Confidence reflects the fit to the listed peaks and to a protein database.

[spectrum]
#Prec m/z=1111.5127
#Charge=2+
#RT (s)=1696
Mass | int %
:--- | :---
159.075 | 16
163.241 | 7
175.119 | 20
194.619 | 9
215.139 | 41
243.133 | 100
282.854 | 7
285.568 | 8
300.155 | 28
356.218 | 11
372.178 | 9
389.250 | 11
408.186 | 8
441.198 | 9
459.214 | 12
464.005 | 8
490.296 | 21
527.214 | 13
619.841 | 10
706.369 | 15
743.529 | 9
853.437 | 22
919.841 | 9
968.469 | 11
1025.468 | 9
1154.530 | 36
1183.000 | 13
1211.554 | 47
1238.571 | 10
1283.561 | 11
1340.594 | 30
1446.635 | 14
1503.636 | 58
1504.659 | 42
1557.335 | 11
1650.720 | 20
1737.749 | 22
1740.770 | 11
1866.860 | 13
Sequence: IEIESFYEGE(cam)DFSETLTR
Reliability: 40%
Next best: IEIESFYE(cam)GEDFSETLTR 30%; IEIESFYEGED(cam)FSETLTR 20%
From protein: Endoplasmic reticulum chaperone BiP (HSPA5, P11021) | Position in protein: 307-324 | Measured neutral mass: 2221.011 Da
Matched peaks for the first candidate:
175.119 → y1
215.139 → a2
243.133 → b2
356.218 → b3
372.178 → int. EIE
389.250 → y3
490.296 → y4
527.214 → int. ESFY
706.369 → y6
853.437 → y7
968.469 → y8
1154.530 → y9
1211.554 → y10
1340.594 → y11
1503.636 → y12
1650.720 → y13
1737.749 → y14

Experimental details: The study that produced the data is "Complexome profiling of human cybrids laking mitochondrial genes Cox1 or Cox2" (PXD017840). The sample was prepared from Homo sapiens. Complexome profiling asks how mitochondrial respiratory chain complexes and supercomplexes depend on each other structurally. Sample conditions: run type: fraction series; strain: 143B osteosarcoma-derived cybrid; genotype: lacking mitochondrial MT-CO1 (Cox1); extract: blue-native gel slice, in-gel tryptic digest; fraction: 37. The proteins had been digested by trypsin. Fragmentation by HCD; spectra measured on Q Exactive.